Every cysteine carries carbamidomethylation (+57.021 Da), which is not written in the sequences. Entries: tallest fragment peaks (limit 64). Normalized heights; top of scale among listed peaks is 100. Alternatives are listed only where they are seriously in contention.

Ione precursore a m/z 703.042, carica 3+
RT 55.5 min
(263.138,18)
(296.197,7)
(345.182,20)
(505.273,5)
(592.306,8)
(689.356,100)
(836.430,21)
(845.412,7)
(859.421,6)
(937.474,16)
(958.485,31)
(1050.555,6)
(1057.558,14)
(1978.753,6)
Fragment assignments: 505.273 [y5], 592.306 [y6], 689.356 [y7], 345.182 [y7++], 836.430 [y8], 937.474 [y9], 1050.555 [y10], 845.412 [b8], 958.485 [b9], 1057.558 [b10]
Best candidate: VPYDLAEGIVLTFPSGVSSR
Reliability: fairly high, 90%
Formula: C96H151N23O30
Theoretical neutral mass: 2106.0997 Da
Bond coverage: 8 of 19
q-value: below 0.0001
Protein match: Alpha-mannosidase (NEZAVI_LOCUS7866, A0A9P0HA20)
Residues: 577-596
Organism: Nezara viridula
Residues whose order the peaks leave open: V1-G8, G16-R20

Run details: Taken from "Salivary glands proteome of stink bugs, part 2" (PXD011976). Organism: Nezara viridula. Conditions of this sample: material: salivary glands; sex and stage: mature female; extract: soluble protein extract, trypsin digest. Digestion: trypsin. Data were collected on Q Exactive Plus.